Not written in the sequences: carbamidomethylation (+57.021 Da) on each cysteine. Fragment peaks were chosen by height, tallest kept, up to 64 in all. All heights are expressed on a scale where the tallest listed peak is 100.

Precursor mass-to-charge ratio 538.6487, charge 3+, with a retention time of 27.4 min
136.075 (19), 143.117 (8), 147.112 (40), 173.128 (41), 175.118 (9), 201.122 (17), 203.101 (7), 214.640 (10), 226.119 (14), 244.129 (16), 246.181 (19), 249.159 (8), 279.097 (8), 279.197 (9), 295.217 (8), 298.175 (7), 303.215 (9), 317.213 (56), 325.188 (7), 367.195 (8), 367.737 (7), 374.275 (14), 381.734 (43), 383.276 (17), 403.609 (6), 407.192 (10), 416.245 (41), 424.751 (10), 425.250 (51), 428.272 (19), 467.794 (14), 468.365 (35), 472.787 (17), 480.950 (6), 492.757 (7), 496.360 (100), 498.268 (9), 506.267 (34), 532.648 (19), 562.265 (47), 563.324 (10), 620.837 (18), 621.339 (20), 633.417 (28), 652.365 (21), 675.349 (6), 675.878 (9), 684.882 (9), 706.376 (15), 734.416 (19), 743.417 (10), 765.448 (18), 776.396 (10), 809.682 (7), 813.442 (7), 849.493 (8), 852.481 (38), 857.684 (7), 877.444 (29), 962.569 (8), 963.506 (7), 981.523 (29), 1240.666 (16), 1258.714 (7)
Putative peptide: RLIIHESIYDKVK
ID confidence: firm
Competing matches: none
Elemental formula: C74H124N20O20
Monoisotopic mass: 1612.9301 Da
Share of listed intensity explained: 70%
Source protein: aldehyde dehydrogenase (NAD(+)) (Fjoh_1225, A5FKL2)
Location: 308-320
Observed mass: 1612.924 Da
Order taken from the database: R1-I3
Peak annotations: b4 (496.360); b5++ (317.213); b7++ (425.250); b6++ (381.734); b7-H2O++ (416.245); internal SI-CO (173.128); y1 (147.112); y7 (852.481); a4 (468.365); y8 (981.523); b5 (633.417); y5 (652.365); b10++ iso1 (621.339); b12++ (734.416); precursor-H2O+++ (532.648); immonium Y (136.075); y2 (246.181); b10++ (620.837); y6 (765.448); internal SI (201.122); b3 (383.276); b8-H2O++ (472.787); b10 (1240.666); internal DK (244.129); y3 (374.275); internal YDK (407.192); b9++ (563.324); b11++ (684.882); b11-H2O++ (675.878); b8 (962.569); b7 (849.493); internal YD (279.097); y8-H2O (963.506)

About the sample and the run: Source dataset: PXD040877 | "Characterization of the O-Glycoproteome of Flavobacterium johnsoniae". organism=Flavobacterium johnsoniae UW101. Recorded for this sample: strain: UW101; extract: SDS-PAGE gel bands, trypsin digest. The peptides come from proteins digested with trypsin. MS instrument: Orbitrap Fusion Lumos.